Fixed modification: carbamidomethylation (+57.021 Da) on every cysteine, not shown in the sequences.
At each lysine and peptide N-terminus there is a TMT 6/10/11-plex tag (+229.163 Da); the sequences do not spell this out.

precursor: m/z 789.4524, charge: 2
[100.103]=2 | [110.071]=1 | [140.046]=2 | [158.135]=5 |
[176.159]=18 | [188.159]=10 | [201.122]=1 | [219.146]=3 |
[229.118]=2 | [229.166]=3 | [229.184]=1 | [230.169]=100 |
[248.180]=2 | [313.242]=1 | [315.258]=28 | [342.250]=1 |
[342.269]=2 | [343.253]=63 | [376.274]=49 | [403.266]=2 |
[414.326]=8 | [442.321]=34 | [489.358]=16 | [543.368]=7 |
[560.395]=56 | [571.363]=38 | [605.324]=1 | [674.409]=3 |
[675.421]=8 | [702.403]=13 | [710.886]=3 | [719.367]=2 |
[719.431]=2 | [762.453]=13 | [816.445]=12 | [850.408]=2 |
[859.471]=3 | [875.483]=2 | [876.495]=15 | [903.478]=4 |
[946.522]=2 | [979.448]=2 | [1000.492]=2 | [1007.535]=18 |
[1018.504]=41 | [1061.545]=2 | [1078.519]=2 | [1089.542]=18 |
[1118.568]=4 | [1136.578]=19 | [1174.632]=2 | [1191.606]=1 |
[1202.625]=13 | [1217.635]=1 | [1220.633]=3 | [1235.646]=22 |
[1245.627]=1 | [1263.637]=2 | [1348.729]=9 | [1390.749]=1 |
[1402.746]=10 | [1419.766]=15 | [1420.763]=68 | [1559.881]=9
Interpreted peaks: 376.274 [y1 +K]; 489.358 [y2 +L]; 560.395 [y3 +A]; 675.421 [y4 +D]; 762.453 [y5 +S]; 876.495 [y6 +N]; 1007.535 [y7 +M]; 1136.578 [y8 +E]; 1235.646 [y9 +V]; 343.253 [b1 +L]; 442.321 [b2 +V]; 571.363 [b3 +E]; 702.403 [b4 +M]; 816.445 [b5 +N]; 903.478 [b6 +S]; 1018.504 [b7 +D]; 1089.542 [b8 +A]; 1202.625 [b9 +L]; 859.471 [y6-NH3]; 1118.568 [y8-H2O]; 1217.635 [y9-H2O]; 1000.492 [b7-H2O]; 315.258 [a1]; 414.326 [a2]; 543.368 [a3]; 674.409 [a4]; 875.483 [a6]; 1061.545 [a8]; 1174.632 [a9]; 201.122 [int. VE-CO]; 229.118 [int. VE]; 230.169 [whole tag]
Putative peptide: LVEMNSDALK [99%]
Mods: only the fixed ones; Chemical formula: C63[13C]8H122N14[15N]2O21S; Theoretical neutral mass: 1576.8900 Da; Bonds covered: 9 of 9; From protein: Uncharacterized protein (NEMVEDRAFT_v1g210881, A7SE62); Residues: 38-47; Observed mass: 1576.890 Da; Order not fixed by the main ion series: none

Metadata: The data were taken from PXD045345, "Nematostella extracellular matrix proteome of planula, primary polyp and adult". Species: Nematostella vectensis. The sample: material: decellularized mesoglea (extracellular matrix). Protein digestion was performed with trypsin. Recorded on Q Exactive.